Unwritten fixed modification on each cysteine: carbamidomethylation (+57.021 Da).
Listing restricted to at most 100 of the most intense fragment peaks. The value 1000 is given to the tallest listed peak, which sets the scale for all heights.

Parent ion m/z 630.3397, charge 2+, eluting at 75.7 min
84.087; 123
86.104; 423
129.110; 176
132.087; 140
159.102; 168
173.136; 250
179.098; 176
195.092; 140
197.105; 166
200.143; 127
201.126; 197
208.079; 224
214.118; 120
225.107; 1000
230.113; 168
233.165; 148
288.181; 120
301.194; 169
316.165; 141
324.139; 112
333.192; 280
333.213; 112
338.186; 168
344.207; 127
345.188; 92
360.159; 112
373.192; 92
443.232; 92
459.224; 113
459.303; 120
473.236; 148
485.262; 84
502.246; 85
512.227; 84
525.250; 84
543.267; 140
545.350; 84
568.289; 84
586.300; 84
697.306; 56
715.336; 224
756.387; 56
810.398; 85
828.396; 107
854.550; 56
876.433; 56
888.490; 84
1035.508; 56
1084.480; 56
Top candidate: SHIFTEIVWK
Conf.: firm, 99%
Modified residues: none | Molecular formula: C61H90N14O15 | Error: -4.9 ppm | Matched intensity: 21% | Backbone bonds with an ion: 6 of 9 | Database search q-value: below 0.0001 | Measured neutral mass: 1258.665 Da | Stretches of unproven order: S1-I3, W9-K10
Labelled peaks:
  197.105 a2
  316.165 y2-NH3
  333.192 y2
  338.186 b3
  485.262 b4
  545.350 y4
  568.289 b5-H2O
  586.300 b5
  697.306 b6-H2O
  715.336 b6
  810.398 b7-H2O
  828.396 b7

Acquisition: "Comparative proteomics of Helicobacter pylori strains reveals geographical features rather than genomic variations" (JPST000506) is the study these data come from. Experimental condition: organism: Helicobacter pylori. Digested with trypsin.